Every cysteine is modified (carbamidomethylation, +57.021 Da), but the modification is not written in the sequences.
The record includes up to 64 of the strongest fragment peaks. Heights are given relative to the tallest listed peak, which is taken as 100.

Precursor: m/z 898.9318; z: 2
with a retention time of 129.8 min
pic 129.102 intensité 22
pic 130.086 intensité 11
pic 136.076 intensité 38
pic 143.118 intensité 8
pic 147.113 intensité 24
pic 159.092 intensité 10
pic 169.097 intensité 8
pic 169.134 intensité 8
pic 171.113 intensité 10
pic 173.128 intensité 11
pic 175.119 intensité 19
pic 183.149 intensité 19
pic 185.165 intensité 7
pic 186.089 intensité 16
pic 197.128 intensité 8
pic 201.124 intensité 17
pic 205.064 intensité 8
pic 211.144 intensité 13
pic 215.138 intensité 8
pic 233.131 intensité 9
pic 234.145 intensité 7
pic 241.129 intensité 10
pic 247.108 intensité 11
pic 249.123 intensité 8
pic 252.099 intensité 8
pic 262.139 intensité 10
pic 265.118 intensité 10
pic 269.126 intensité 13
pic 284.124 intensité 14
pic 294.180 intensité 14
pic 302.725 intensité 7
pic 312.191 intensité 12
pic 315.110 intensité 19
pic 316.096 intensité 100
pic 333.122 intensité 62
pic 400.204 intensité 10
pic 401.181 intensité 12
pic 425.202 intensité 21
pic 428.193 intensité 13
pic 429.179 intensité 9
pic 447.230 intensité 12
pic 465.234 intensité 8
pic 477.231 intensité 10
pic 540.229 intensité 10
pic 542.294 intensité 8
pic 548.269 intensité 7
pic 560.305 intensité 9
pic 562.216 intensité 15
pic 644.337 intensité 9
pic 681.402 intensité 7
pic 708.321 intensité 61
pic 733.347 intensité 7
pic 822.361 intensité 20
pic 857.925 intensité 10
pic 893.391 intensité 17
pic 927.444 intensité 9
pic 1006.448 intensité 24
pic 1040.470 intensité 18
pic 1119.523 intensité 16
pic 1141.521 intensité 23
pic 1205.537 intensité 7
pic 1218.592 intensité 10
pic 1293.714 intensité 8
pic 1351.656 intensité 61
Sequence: QGM[Oxidation]LPLTFANPADYDK (prob. 0.99)
Molecular formula: C80H121N19O26S
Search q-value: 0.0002
Organism: Caenorhabditis elegans
Observed mass: 1795.849 Da
Order not fixed by the main ion series: Q1-G2, P5-L6, P11-A12
Assigned peaks:
y(1)-H2O 129.10
y(1)-NH3 130.09
immonium Y 136.08
y(1) 147.11
internal-PA 169.10
internal-LP-CO 183.15
b(2) 186.09
internal-LT-H2O 197.13
internal-GM[Oxidation] 205.06
internal-LP 211.14
internal-LT 215.14
internal-TF 249.12
y(2) 262.14
b(3)-CH4SO 269.13
internal-PAD 284.12
internal-PLT-H2O 294.18
internal-PLT 312.19
b(3)-H2O 315.11
b(3)-NH3 316.10
b(3) 333.12
y(3) 425.20
b(4)-H2O 428.19
b(4)-NH3 429.18
y(4) 540.23
internal-PADYD 562.22
internal-PLTFAN 644.34
y(6) 708.32
y(7) 822.36
y(8) 893.39
y(9) 1040.47
y(10) 1141.52
y(12) 1351.66

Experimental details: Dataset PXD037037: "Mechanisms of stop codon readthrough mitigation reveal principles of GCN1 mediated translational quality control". Species listed for the study: Caenorhabditis elegans and Homo sapiens. The proteins had been digested by trypsin. The peptide ions were fragmented by HCD; the mass spectrometer was Q Exactive HF.